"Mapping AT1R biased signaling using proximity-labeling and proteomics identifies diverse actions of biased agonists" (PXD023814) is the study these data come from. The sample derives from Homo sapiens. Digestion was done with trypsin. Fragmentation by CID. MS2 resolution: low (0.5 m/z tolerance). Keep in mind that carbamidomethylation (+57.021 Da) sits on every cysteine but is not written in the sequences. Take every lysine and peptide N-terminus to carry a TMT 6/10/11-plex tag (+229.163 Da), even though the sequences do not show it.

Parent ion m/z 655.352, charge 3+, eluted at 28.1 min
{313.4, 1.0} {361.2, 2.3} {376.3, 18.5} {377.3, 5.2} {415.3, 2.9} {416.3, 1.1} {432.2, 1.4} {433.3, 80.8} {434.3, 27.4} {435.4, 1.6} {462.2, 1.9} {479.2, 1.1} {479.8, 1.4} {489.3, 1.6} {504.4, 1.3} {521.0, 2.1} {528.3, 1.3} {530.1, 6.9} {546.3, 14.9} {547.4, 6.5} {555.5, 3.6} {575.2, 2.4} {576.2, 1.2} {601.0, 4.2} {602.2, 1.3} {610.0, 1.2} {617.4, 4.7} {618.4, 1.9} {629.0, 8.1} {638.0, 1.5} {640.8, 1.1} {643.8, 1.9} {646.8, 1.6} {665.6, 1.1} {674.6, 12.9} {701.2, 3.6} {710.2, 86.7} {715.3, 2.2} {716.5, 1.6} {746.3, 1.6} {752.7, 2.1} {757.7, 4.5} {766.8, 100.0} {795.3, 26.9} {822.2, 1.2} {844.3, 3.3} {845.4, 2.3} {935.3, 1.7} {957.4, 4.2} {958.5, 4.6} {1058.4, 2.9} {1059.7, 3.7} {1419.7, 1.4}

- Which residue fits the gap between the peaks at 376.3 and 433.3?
  A gap of 57.0 fits glycine (G), residue mass 57.0.

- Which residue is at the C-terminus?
  Lysine [K].

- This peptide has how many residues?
  Residues: 14.

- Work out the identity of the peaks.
  - 376.3: y1
- 433.3: y2
- 546.3: y3
- 617.4: y4
- 715.3: b5
- 844.3: b6
- 957.4: b7
- 1058.4: b8
- 674.6: b10++
- 710.2: b11++
- 766.8: b12++
- 795.3: b13++
- 415.3: y2-H2O
- 601.0: b9-H2O++
- 377.3: y1 M+1
- 434.3: y2 M+1
- 547.4: y3 M+1
- 618.4: y4 M+1
- 845.4: b6 M+1

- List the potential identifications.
  EGDALELTCEAIGK
Probability correct: 0.99

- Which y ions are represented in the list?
  y1, y2, y3 and y4.

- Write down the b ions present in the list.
  b5, b6, b7, b8, b10, b11, b12 and b13.